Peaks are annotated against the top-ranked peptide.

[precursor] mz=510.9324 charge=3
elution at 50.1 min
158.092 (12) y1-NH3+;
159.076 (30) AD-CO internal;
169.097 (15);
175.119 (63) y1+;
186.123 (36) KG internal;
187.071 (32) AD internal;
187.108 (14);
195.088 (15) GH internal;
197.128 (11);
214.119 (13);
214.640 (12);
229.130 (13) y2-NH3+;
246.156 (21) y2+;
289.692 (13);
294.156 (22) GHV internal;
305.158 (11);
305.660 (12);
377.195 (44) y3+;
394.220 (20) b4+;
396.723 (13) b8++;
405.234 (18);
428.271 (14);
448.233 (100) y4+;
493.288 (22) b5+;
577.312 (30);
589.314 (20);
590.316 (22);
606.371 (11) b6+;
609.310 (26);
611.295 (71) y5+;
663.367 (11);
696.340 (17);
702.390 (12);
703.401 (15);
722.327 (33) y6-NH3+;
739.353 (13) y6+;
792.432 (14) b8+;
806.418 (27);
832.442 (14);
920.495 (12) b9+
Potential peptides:
1. AKGHVLADQYAMAR, confident, 99%
Modifications: none; Formula: C66H107N21O19S; Error: -1.2 ppm; Explained intensity: 65%; Bonds covered: 9 of 13; Organism: Ruegeria pomeroyi; Observed mass: 1529.775 Da

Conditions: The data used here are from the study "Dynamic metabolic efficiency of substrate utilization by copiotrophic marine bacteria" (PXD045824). The study's record names Alteromonas macleodii and Ruegeria pomeroyi DSS-3. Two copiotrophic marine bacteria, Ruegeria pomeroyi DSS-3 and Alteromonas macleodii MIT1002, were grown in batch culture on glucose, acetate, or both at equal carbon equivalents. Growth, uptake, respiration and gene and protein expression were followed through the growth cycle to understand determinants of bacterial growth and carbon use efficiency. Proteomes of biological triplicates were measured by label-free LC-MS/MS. The sample: strain: DSS-3; material: cells; medium: acetate. The digest was prepared with trypsin. The mass spectrometer used for acquisition was Orbitrap Fusion.